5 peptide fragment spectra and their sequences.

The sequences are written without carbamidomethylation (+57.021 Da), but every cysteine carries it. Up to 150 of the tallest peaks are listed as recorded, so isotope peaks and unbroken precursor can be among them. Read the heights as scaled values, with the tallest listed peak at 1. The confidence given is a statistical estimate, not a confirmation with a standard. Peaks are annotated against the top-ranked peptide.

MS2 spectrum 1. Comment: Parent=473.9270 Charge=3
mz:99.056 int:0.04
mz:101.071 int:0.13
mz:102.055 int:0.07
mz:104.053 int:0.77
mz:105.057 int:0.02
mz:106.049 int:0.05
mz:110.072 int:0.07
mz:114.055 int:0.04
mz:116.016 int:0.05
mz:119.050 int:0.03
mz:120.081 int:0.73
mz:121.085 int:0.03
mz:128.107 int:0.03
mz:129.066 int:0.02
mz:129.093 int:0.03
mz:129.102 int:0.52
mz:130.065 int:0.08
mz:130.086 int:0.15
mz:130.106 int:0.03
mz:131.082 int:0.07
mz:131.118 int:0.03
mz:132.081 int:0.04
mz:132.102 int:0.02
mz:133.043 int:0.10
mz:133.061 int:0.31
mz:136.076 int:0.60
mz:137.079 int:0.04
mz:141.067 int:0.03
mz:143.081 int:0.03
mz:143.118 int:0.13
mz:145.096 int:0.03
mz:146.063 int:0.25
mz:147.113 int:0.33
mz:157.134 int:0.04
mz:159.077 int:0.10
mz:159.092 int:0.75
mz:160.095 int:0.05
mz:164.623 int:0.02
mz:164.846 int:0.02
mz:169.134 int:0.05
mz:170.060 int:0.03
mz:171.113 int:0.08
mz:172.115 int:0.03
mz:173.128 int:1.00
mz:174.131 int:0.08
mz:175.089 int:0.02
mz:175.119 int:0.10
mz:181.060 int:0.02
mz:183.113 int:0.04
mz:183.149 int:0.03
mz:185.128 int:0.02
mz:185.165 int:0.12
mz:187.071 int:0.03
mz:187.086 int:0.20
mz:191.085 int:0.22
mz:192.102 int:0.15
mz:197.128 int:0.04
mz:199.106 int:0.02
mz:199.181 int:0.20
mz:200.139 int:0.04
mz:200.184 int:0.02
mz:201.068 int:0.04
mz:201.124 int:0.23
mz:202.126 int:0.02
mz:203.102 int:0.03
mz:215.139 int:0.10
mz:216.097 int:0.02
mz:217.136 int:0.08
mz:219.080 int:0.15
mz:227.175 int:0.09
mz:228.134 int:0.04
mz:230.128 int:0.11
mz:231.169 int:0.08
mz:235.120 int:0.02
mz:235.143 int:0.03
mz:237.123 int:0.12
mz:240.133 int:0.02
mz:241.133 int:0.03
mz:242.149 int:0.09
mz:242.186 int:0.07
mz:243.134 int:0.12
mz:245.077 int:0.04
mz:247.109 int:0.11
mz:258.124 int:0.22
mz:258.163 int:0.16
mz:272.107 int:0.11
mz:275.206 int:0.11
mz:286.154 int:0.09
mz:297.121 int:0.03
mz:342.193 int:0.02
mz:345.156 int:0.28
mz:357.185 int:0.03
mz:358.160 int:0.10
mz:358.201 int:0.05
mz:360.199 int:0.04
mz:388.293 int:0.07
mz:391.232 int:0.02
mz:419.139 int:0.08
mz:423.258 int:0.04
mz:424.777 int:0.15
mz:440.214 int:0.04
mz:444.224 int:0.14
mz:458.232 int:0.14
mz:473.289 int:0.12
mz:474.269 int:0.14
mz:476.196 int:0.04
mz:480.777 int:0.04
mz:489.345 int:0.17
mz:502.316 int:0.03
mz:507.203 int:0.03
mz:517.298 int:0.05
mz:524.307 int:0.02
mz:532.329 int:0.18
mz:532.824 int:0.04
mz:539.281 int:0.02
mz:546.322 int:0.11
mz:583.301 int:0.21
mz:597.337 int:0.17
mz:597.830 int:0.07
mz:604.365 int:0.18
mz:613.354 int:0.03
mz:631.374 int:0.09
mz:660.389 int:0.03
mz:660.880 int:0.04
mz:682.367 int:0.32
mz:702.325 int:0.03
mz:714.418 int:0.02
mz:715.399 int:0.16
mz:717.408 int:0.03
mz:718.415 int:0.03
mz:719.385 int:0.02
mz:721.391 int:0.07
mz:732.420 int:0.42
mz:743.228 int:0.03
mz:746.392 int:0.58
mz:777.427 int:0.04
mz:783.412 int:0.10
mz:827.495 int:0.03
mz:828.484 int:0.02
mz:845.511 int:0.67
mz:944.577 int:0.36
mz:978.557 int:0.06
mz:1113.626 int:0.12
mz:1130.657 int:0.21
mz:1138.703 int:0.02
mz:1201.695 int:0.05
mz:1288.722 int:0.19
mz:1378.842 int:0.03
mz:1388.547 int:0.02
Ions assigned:
147.113 → y1 +K
275.206 → y2 +K
388.293 → y3 +L
489.345 → y4 +T
604.365 → y5 +D
732.420 → y6 +Q
845.511 → y7 +I
423.258 → y7(2+)
944.577 → y8 +V
1130.657 → y9 +W
1201.695 → y10 +A
1288.722 → y11 +S
219.080 → b2 +MS
476.196 → b4 +AW
129.102 → y1-H2O
130.086 → y1-NH3
714.418 → y6-H2O
715.399 → y6-NH3
358.201 → y6-NH3(2+)
827.495 → y7-H2O
828.484 → y7-NH3
1113.626 → y9-NH3
201.068 → b2-H2O
272.107 → b3-H2O
191.085 → a2
345.156 → int. SAW
444.224 → int. SAWV
101.071 → immonium Q
104.053 → immonium M
159.092 → immonium W
105.057 → immonium M M+1
130.106 → y1-H2O M+1
160.095 → immonium W M+1
Rank 1: MSAWVIQDTLKK (99%)
Modifications: none | Elemental formula: C64H106N16O18S | Protein: Reticulocalbin-3 (NEMVEDRAFT_v1g79348, A7RFA2) | Species: Nematostella vectensis | Neutral mass: 1418.759 Da

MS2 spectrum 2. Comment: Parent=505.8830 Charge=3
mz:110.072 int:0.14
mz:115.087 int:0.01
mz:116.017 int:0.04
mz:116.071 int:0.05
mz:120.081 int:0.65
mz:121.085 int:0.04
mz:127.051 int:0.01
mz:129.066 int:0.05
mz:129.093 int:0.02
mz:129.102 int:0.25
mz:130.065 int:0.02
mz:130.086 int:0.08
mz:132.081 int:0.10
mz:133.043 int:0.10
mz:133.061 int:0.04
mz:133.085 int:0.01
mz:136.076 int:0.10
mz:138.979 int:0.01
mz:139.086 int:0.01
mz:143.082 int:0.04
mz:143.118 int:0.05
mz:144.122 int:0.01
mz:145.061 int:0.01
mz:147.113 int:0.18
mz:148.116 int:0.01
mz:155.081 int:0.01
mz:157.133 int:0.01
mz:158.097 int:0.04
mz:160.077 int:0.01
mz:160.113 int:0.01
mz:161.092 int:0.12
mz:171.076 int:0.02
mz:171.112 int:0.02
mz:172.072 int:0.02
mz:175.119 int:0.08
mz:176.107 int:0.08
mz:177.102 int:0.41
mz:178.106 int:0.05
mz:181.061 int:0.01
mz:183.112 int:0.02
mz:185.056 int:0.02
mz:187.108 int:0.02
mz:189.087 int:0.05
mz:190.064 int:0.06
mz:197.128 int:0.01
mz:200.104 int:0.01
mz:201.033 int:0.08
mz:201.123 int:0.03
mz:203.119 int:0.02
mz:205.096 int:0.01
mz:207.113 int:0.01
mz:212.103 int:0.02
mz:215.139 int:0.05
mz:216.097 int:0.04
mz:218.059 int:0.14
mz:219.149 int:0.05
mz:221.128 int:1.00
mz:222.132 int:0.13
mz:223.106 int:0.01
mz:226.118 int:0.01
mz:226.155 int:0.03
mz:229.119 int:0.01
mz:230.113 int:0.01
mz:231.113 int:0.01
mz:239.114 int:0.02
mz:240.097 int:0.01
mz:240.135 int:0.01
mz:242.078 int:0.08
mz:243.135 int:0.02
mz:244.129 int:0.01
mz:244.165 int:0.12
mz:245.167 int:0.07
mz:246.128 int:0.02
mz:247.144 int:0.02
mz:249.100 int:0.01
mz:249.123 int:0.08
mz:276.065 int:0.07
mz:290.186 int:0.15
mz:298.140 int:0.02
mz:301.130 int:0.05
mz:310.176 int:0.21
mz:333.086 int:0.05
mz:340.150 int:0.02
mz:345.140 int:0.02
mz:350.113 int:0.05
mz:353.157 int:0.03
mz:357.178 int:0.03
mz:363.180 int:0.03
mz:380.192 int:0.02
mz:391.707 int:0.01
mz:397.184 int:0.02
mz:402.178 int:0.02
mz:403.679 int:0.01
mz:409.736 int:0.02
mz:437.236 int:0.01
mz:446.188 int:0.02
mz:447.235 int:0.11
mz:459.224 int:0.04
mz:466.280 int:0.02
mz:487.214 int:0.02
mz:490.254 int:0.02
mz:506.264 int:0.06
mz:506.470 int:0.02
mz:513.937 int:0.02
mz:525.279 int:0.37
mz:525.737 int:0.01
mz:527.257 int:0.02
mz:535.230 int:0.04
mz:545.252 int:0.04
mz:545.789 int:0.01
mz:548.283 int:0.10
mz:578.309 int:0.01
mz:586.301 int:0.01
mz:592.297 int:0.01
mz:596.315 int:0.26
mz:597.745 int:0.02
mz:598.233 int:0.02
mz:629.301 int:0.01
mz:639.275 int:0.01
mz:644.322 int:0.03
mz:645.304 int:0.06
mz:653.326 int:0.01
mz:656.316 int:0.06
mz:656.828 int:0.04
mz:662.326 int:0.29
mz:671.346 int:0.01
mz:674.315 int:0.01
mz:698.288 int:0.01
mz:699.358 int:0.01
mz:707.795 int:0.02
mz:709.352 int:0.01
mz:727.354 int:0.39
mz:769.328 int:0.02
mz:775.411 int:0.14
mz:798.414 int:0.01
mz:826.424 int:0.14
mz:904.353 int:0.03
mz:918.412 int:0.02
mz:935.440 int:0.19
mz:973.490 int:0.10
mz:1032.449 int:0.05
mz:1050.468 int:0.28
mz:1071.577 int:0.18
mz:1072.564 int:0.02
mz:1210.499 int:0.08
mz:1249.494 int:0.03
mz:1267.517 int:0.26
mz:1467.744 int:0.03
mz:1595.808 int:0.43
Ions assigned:
147.113 → y1 +K
310.176 → y2 +Y
447.235 → y3 +H
548.283 → y4 +T
662.326 → y5 +N
775.411 → y6 +L
935.440 → y7 +C
1050.468 → y8 +D
525.737 → y8(2+)
1210.499 → y9 +C
1267.517 → y10 +G
707.795 → y11(2+) +F
249.123 → b2 +TF
129.102 → y1-H2O
130.086 → y1-NH3
645.304 → y5-NH3
918.412 → y7-NH3
1032.449 → y8-H2O
231.113 → b2-H2O
221.128 → a2
177.102 → int. FG-CO
190.064 → int. GC-CO
205.096 → int. FG
216.097 → int. NT
218.059 → int. GC
239.114 → int. TH
276.065 → int. CD
301.130 → int. HY
333.086 → int. GCD
353.157 → int. NTH
402.178 → int. THY
110.072 → immonium H
120.081 → immonium F
133.043 → immonium C(cam)
136.076 → immonium Y
121.085 → immonium F M+1
148.116 → y1 M+1
178.106 → int. FG-CO M+1
222.132 → a2 M+1
Rank 1: TFGCDCLNTHYK (99%)
Modifications: only the fixed ones | Elemental formula: C64H94N18O21S2 | Protein: Neurexin-4 (NEMVEDRAFT_v1g240263, A7RRW5) | Species: Nematostella vectensis | Neutral mass: 1514.627 Da

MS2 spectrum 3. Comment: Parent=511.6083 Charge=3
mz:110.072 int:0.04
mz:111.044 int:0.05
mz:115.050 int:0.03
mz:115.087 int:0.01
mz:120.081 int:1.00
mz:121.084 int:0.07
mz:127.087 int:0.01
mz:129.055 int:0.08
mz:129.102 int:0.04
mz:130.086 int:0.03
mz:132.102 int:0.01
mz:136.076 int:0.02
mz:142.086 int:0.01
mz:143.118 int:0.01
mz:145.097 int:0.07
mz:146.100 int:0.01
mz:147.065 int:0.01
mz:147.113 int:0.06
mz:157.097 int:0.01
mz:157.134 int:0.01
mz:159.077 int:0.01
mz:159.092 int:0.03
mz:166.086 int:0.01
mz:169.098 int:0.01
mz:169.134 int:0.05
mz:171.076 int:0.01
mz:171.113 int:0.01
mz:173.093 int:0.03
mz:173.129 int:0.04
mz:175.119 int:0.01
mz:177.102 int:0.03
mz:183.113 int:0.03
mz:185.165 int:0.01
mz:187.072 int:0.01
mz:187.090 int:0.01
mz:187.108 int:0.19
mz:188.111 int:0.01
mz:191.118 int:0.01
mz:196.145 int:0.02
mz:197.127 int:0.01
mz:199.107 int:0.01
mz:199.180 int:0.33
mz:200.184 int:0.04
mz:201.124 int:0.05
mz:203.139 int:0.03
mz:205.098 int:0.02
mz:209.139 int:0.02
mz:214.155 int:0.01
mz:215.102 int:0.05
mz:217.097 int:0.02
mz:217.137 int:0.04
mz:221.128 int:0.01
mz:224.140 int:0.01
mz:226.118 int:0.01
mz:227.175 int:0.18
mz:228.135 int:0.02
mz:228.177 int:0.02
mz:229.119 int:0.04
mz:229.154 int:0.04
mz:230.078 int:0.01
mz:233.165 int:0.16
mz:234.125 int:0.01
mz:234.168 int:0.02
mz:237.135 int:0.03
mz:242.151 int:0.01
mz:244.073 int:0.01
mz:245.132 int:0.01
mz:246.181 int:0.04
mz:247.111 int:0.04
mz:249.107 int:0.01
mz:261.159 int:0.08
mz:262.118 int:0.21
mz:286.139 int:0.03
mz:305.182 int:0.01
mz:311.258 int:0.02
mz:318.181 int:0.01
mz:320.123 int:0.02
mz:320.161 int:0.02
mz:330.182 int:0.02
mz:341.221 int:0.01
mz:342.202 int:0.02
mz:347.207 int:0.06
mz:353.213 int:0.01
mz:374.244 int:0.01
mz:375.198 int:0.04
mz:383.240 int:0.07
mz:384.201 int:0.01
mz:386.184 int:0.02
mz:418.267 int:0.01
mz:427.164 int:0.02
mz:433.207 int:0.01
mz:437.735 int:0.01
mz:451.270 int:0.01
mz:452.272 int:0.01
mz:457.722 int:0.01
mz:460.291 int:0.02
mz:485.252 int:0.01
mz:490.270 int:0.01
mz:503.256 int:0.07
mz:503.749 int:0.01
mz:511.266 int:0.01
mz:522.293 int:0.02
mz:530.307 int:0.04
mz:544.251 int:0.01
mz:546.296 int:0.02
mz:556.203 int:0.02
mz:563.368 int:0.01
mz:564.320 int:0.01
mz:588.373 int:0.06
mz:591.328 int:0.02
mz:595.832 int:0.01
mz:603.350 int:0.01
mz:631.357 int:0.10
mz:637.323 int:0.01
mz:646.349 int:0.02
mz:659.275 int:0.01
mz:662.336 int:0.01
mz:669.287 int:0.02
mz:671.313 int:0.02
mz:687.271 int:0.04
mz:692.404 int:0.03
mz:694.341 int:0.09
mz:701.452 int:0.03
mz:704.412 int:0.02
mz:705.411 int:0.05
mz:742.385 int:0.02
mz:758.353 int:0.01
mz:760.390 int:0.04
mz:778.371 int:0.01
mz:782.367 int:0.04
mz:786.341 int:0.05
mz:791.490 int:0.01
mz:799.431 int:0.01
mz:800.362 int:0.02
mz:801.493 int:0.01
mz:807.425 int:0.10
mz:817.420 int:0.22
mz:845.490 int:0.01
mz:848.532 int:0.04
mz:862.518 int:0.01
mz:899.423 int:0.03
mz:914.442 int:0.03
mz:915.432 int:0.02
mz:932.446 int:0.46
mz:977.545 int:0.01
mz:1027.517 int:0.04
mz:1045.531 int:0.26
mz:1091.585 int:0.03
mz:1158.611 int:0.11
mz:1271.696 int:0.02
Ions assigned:
147.113 → y1 +K
246.181 → y2 +V
383.240 → y3 +H
530.307 → y4 +F
631.357 → y5 +T
817.420 → y7 +GE
932.446 → y8 +D
1045.531 → y9 +L
1158.611 → y10 +L
1271.696 → y11 +I
115.050 → b2 +GG
262.118 → b3 +F
375.198 → b4 +I
129.102 → y1-H2O
130.086 → y1-NH3
229.154 → y2-NH3
742.385 → y6-H2O
914.442 → y8-H2O
457.722 → y8-H2O(2+)
1027.517 → y9-H2O
234.125 → a3
347.207 → a4
159.077 → int. GE-CO
177.102 → int. GF-CO
187.072 → int. GE
199.180 → int. IL-CO
201.124 → int. LD-CO
205.098 → int. GF
209.139 → int. HV-CO
227.175 → int. IL
229.119 → int. LD
233.165 → int. FI-CO
237.135 → int. HV
261.159 → int. FI
286.139 → int. LDG
318.181 → int. GFI
342.202 → int. LLD
374.244 → int. FIL
384.201 → int. FHV
386.184 → int. TFH
485.252 → int. TFHV
110.072 → immonium H
120.081 → immonium F
121.084 → immonium F M+1
200.184 → int. IL-CO M+1
228.177 → int. IL M+1
234.168 → int. FI-CO M+1
Rank 1: GGFILLDGETFHVK (99%)
Modifications: none | Elemental formula: C72H109N17O20 | Protein: Methanethiol oxidase (NEMVEDRAFT_v1g105540, A7S5L3) | Species: Nematostella vectensis | Neutral mass: 1531.803 Da

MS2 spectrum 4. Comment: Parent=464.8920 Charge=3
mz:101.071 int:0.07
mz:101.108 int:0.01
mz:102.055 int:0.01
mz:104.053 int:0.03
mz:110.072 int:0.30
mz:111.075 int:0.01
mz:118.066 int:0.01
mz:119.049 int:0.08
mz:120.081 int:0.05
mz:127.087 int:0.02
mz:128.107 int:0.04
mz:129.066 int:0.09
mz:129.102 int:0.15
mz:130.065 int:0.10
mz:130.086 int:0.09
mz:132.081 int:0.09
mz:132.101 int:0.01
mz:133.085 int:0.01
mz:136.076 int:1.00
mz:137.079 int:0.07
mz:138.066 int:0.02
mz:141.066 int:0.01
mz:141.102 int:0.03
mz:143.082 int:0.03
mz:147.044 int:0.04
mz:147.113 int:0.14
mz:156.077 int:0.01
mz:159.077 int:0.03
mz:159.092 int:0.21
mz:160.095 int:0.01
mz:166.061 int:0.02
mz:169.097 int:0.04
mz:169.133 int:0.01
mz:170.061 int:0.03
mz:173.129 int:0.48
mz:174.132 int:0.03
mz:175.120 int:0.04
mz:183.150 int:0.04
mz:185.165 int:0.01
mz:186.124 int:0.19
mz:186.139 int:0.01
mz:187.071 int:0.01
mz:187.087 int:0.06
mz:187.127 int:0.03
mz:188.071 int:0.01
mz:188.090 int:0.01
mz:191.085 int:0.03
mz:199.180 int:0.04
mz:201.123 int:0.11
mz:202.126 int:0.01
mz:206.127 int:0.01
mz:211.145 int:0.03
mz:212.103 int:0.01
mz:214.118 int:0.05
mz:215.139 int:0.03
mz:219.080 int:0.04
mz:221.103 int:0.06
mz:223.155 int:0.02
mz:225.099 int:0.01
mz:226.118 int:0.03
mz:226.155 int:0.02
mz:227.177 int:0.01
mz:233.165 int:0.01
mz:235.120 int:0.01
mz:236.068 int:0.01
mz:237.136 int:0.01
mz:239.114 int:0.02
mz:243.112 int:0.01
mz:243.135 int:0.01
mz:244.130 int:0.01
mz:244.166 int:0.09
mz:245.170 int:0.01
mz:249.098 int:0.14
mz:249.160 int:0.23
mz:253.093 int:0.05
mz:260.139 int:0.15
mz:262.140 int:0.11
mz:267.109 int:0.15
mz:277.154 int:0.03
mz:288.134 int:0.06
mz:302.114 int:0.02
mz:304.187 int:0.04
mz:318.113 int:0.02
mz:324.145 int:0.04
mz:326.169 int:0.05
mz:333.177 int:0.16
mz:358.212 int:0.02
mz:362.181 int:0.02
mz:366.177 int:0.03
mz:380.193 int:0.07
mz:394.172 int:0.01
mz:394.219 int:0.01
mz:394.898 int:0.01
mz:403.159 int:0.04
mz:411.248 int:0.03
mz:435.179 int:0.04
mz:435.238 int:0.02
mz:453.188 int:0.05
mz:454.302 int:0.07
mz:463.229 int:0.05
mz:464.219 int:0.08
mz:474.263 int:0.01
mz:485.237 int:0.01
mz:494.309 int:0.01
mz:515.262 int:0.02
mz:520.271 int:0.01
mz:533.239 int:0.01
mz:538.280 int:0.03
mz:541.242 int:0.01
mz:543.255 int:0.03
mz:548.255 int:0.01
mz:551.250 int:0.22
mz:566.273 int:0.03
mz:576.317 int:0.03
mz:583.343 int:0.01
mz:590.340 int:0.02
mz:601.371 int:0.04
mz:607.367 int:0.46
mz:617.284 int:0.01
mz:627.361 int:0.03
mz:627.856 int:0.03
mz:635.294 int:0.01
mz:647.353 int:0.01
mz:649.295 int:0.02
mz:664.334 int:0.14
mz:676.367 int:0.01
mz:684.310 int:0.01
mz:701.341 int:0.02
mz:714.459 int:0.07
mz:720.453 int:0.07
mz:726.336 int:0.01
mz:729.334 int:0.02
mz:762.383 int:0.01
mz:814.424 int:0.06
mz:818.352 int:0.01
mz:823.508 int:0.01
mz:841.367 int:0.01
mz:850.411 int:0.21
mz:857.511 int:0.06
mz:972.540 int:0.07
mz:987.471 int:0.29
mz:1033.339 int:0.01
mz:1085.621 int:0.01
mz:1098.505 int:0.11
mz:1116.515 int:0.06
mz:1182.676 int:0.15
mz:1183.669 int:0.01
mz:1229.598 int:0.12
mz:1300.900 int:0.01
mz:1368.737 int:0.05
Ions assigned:
147.113 → y1 +K
262.140 → y2 +D
333.177 → y3 +A
551.250 → y5 +SM
664.334 → y6 +L
850.411 → y7 +W
987.471 → y8 +H
1116.515 → y9 +E
1229.598 → y10 +L
277.154 → b2 +YL
543.255 → b4 +EH
729.334 → b5 +W
566.273 → b9(2+)
129.102 → y1-H2O
130.086 → y1-NH3
244.130 → y2-H2O
533.239 → y5-H2O
485.237 → y8-H2O(2+)
1098.505 → y9-H2O
249.160 → a2
515.262 → a4
701.341 → a5
159.077 → int. AD-CO
173.129 → int. LS-CO
187.071 → int. AD
191.085 → int. SM-CO
201.123 → int. LS
215.139 → int. LE-CO
219.080 → int. SM
239.114 → int. EH-CO
243.135 → int. LE
249.098 → int. EH-H2O
267.109 → int. EH
318.113 → int. MAD
324.145 → int. HW
362.181 → int. LEH-H2O
380.193 → int. LEH
435.179 → int. EHW-H2O
453.188 → int. EHW
101.108 → immonium K
102.055 → immonium E
104.053 → immonium M
110.072 → immonium H
136.076 → immonium Y
159.092 → immonium W
111.075 → immonium H M+1
137.079 → immonium Y M+1
160.095 → immonium W M+1
174.132 → int. LS-CO M+1
202.126 → int. LS M+1
Rank 1: YLEHWLSMADK (99%)
Modifications: none | Elemental formula: C64H93N15O18S | Protein: phosphoenolpyruvate carboxykinase (GTP) (NEMVEDRAFT_v1g103590, A7S418) | Species: Nematostella vectensis | Neutral mass: 1391.654 Da

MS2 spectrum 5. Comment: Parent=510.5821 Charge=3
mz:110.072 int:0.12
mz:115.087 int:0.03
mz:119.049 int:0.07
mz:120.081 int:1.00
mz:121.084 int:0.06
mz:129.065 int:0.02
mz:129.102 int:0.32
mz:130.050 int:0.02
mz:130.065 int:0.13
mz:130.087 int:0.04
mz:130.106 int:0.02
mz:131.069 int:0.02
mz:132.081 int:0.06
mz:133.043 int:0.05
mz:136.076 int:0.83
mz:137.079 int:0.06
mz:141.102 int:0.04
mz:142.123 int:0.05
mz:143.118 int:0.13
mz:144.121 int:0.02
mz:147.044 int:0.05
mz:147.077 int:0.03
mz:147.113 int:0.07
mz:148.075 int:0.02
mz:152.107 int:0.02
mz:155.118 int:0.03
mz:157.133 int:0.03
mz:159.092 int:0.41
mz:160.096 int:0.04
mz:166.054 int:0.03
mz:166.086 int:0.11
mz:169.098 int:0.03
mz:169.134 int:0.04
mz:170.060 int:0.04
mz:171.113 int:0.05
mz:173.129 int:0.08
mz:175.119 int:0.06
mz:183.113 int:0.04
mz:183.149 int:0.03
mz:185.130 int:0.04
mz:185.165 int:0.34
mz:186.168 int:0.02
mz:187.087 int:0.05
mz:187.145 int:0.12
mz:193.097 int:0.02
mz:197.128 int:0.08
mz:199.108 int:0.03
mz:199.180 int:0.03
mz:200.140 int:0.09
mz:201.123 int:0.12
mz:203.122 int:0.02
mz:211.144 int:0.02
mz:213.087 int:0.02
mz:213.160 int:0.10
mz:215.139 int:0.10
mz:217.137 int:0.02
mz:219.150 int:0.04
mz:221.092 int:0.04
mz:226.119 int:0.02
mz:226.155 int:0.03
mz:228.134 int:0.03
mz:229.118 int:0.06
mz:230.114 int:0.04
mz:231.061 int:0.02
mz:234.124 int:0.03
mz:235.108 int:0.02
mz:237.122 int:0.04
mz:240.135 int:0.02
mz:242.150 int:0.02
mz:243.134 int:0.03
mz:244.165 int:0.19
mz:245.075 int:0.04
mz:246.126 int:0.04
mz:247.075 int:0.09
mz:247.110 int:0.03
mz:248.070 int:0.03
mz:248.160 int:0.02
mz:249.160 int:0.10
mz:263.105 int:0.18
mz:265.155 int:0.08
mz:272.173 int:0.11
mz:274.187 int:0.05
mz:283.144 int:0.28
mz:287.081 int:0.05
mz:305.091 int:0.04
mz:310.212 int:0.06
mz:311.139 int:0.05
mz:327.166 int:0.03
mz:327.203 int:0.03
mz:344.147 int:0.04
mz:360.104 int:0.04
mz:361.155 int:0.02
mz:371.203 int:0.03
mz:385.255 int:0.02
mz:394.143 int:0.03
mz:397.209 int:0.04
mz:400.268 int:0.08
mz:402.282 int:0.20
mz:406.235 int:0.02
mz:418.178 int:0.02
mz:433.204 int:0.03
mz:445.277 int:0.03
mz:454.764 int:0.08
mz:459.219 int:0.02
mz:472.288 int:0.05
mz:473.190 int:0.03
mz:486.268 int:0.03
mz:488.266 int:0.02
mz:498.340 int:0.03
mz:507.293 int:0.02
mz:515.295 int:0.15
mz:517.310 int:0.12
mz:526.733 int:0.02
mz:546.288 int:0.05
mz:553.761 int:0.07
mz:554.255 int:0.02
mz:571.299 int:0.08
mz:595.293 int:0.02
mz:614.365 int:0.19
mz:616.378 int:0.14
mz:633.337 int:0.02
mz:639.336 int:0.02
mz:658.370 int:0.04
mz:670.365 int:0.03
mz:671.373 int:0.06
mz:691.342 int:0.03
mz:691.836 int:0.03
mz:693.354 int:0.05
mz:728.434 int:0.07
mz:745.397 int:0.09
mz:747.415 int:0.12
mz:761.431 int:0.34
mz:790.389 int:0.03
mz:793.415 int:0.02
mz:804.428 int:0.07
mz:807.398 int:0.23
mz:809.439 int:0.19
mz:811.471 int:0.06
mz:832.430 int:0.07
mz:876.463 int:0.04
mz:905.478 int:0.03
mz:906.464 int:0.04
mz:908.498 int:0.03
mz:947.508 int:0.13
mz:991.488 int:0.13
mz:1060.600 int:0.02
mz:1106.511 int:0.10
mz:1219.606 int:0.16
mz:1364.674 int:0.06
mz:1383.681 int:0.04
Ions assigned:
147.113 → y1 +K
402.282 → y3 +VR
517.310 → y4 +D
616.378 → y5 +V
747.415 → y6 +M
876.463 → y7 +E
991.488 → y8 +D
1106.511 → y9 +D
553.761 → y9(2+)
1219.606 → y10 +L
311.139 → b2 +FY
129.102 → y1-H2O
130.087 → y1-NH3
385.255 → y3-NH3
283.144 → a2
344.147 → int. LDD
360.104 → int. DDE
371.203 → int. DVR
473.190 → int. LDDE
120.081 → immonium F
136.076 → immonium Y
121.084 → immonium F M+1
137.079 → immonium Y M+1
Rank 1: FYLDDEMVDVRK (99%)
Modifications: none | Elemental formula: C68H104N16O22S | Protein: VWFC domain-containing protein (NEMVEDRAFT_v1g244261, A7SC95) | Species: Nematostella vectensis | Neutral mass: 1528.724 Da

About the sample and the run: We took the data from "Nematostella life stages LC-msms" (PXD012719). Taxon: Nematostella vectensis. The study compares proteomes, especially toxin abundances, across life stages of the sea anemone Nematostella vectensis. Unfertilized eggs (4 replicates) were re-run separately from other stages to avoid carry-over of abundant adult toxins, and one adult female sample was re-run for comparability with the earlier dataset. Eggs dejellied with cysteine; lysis in 8 M urea/ammonium bicarbonate, DTT/iodoacetamide, trypsin digestion, C18 StageTip desalting; nanoUHPLC 180-min gradient on 50 cm PepMap C18, Q Exactive Plus, data-dependent top-15 HCD. Digestion protease: trypsin. Peaks come from MaxQuant's processed lists, in which most multiply charged fragments are given as 1+.